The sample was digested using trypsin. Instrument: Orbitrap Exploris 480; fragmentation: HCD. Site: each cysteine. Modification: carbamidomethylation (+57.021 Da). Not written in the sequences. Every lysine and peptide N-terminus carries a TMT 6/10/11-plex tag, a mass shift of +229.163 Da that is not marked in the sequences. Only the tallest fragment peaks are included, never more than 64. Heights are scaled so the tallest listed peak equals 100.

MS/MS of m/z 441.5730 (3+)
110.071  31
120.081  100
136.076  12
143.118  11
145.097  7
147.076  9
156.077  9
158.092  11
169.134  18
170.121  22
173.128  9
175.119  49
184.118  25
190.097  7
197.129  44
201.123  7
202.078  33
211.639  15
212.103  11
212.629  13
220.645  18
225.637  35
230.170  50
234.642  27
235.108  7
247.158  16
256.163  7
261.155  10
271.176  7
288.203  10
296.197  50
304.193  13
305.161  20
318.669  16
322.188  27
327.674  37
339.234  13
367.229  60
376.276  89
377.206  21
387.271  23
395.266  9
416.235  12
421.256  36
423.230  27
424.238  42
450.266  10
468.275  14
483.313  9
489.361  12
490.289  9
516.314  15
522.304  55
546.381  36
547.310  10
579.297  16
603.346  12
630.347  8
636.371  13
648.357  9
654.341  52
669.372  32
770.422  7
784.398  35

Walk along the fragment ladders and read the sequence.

Precursor neutral mass is 1321.697 Da (m/z 441.5730, charge state 3+).

Beginning at water plus a proton (19.018), read the y ions from the C-terminus:
y1 175.119: +156.101 = R
y2 322.188: +147.069 = F
y3 421.256: +99.068 = V
y4 522.304: +101.048 = T
y5 669.372: +147.068 = F
y6 784.398: +115.026 = D
MH+ exceeds the last y ion by 538.31, corresponding to a gap (residues unknown)

The b series goes from the N-terminus, and its starting value is a proton (1.007):
b1 367.229: +366.222 = H with the terminal +229.16
b2 468.275: +101.046 = T
b? 654.341: +186.066 = a gap consistent with W, or A + D, or E + G

The complement of y 784.398 lies 71.04 from b 468.275: A

The peptide assignment is HTADFTVFR, for which the calculated mass is 1321.698 Da.

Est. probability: 99%
Fragment annotation:
- imm H, 110.071
- imm F, 120.081
- y1-17, 158.092
- int TV-28, 173.128
- y1, 175.119
- b1(2+), 184.118
- int TV, 201.123
- b2-18(2+), 225.637
- intact tag, 230.170
- b2(2+), 234.642
- b3-18(2+), 261.155
- y2-17, 305.161
- b4-18(2+), 318.669
- y2, 322.188
- b4(2+), 327.674
- a1, 339.234
- b1, 367.229
- y3, 421.256
- b2-18, 450.266
- b2, 468.275
- y4, 522.304
- b4, 654.341
- y5, 669.372
- y6, 784.398